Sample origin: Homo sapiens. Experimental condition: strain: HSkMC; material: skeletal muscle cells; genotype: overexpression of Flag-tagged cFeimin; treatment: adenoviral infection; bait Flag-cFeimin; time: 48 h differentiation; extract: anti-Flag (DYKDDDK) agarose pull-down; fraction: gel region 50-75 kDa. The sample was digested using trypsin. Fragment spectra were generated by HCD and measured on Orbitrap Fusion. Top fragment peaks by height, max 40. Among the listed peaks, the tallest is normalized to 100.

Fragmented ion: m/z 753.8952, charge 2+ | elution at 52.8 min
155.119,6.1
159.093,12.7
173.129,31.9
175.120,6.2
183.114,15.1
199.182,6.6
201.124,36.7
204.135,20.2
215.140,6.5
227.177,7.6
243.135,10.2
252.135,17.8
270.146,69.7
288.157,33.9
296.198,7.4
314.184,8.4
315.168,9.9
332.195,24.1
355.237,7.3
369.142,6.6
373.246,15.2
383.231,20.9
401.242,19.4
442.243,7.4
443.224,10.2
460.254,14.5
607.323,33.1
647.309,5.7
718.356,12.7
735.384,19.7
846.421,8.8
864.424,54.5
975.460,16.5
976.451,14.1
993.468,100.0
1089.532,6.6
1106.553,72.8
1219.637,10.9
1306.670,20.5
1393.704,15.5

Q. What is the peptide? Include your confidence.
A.
1. ISSLLEEQFQQGK, 0.99

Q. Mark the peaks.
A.
ion	m/z
a2	173.129
b2-H2O	183.114
internal LL-CO	199.182
b2	201.124
y2	204.135
internal LE-CO	215.140
internal LL	227.177
internal LE	243.135
b3-H2O	270.146
b3	288.157
y3-H2O	314.184
y3-NH3	315.168
y3	332.195
a4	373.246
b4-H2O	383.231
b4	401.242
y4-H2O	442.243
y4-NH3	443.224
y4	460.254
y5	607.323
y6-NH3	718.356
y6	735.384
y7-H2O	846.421
y7	864.424
y8-H2O	975.460
y8-NH3	976.451
y8	993.468
y9-NH3	1089.532
y9	1106.553
y10	1219.637
y11	1306.670
y12	1393.704

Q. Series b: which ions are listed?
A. b2, b3 and b4.

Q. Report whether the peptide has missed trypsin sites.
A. No.

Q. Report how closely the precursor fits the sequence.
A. Calculated m/z: 753.8936; error: +2.2 ppm.